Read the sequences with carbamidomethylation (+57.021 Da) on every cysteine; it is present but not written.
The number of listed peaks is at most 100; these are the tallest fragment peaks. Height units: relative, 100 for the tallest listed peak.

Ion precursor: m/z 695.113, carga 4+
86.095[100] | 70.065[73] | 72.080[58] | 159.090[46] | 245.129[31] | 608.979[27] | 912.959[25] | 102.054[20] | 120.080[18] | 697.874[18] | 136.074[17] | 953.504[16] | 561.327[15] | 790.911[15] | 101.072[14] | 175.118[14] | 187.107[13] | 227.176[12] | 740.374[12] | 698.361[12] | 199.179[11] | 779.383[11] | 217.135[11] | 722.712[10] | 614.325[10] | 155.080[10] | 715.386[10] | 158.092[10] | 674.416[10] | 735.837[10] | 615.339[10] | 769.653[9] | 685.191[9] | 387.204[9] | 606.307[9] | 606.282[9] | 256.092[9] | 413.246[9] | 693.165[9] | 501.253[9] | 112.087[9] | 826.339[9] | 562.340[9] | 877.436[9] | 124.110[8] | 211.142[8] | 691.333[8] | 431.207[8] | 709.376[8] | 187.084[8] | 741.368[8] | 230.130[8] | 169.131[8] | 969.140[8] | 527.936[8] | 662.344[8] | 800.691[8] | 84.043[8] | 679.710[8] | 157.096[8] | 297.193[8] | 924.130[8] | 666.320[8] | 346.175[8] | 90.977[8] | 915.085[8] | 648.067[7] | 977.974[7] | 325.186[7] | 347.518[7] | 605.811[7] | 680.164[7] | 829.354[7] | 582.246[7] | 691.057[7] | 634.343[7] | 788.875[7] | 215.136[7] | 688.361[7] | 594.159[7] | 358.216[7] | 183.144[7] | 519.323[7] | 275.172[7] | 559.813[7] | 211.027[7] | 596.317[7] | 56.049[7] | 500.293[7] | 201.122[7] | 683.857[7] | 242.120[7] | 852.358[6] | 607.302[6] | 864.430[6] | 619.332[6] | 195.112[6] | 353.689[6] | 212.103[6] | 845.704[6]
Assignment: LMLAAGGPLEPFWALYAVHNQSHVR
Conf.: 0.99
Mods: none
Chemical formula: C129H193N35O32S
Matched intensity: 55%
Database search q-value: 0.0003
Observed mass: 2776.423 Da
Stretches of unproven order: L1-M2, P8-E10, Y16-V18, N20-V24
Peak labels:
175.118  y1
740.374  y6
877.436  y7
605.811  y10(2+)
662.344  y11(2+)
697.874  y12(2+)
790.911  y13(2+)
864.430  y14(2+)
912.959  y15(2+)
608.979  y15(3+)
245.129  b2
358.216  b3
500.293  b5
614.325  b7
953.504  b10
158.092  y1-NH3
596.317  b7-H2O
217.135  a2
155.080  int. GP
211.142  int. PL
212.103  int. GGP
325.186  int. GGPL
387.204  int. MLAA
431.207  int. PFW
70.065  immonium P
72.080  immonium V
84.043  immonium E-H2O
86.095  immonium L/I
101.072  immonium Q
102.054  immonium E
112.087  immonium R-NH3
120.080  immonium F
136.074  immonium Y
159.090  immonium W
606.307  y10(2+) isotope

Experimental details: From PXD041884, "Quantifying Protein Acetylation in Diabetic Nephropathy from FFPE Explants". The specimen is from Homo sapiens. The sample: material: kidney explant tissue (formalin-fixed paraffin-embedded); clinical group: non-diabetic control. Protein cleavage by trypsin. Fragment spectra were generated by CID and measured on 6550 iFunnel Q-TOF LC/MS.